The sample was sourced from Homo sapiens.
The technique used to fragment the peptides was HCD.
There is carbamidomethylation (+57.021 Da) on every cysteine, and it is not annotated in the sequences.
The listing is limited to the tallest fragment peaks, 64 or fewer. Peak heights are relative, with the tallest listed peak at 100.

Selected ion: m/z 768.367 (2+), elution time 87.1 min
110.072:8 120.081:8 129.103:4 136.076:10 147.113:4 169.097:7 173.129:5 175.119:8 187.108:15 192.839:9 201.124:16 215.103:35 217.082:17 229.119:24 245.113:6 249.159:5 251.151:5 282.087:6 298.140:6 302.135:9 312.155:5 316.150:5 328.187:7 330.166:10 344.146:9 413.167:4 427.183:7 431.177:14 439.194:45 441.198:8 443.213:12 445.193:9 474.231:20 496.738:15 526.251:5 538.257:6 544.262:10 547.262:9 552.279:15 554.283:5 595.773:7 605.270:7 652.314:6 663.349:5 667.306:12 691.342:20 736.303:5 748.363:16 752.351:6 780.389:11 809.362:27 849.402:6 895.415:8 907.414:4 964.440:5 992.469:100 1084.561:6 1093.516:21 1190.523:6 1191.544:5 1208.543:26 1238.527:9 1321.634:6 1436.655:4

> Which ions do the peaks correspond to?
245.113 (y_2), 302.135 (y_3), 439.194 (y_4), 552.279 (y_5), 667.306 (y_6), 780.389 (y_7), 895.415 (y_8), 992.469 (y_9), 496.738 (y_9 2+), 1093.516 (y_10), 547.262 (y_10 2+), 1208.543 (y_11), 1321.634 (y_12), 1436.655 (y_13), 215.103 (b_2), 328.187 (b_3), 443.213 (b_4), 544.262 (b_5), 538.257 (y_10-H2O 2+), 1190.523 (y_11-H2O), 595.773 (y_11-H2O 2+), 652.314 (y_12-H2O 2+), 526.251 (b_5-H2O), 187.108 (a_2), 201.124 (DI-CO internal), 217.082 (DT internal), 229.119 (DI internal), 251.151 (IH internal), 312.155 (IDT-H2O internal), 330.166 (IDT internal), 344.146 (DID internal), 441.198 (PDID internal), 445.193 (DIDT internal), 554.283 (PDIDI internal), 691.342 (PDIDIH internal), 110.072 (immonium H)

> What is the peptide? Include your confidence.
VDIDTPDIDIHGPE (confidence 99%)

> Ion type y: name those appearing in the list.
y2, y3, y4, y5, y6, y7, y8, y9, y10, y11, y12 and y13.

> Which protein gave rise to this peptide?
Neuroblast differentiation-associated protein AHNAK (AHNAK, Q09666), residues 4096 to 4109.

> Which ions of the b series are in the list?
b2, b3, b4 and b5.

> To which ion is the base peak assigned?
m/z 992.469: y_9, the last 9 residues (PDIDIHGPE), charge 1+.